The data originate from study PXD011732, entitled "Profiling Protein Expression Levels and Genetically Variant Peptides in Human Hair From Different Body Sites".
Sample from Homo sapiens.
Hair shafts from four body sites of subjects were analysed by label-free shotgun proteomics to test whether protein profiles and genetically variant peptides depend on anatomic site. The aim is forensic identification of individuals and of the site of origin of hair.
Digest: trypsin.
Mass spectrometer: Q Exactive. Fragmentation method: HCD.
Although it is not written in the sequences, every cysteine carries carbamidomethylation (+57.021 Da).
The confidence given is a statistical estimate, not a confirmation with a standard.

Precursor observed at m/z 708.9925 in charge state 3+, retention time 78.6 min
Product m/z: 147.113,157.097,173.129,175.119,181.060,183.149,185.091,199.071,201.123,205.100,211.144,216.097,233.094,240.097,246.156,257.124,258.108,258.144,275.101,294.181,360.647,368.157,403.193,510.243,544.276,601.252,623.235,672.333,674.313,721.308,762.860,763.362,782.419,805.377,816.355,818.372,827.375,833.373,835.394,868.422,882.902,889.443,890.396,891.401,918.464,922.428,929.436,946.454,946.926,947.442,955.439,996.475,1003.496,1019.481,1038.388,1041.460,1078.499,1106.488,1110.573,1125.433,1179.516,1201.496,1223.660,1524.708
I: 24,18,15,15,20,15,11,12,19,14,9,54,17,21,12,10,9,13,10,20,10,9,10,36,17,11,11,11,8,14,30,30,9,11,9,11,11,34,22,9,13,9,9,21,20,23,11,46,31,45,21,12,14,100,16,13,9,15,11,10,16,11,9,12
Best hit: unknown
Neutral mass: 2123.956 Da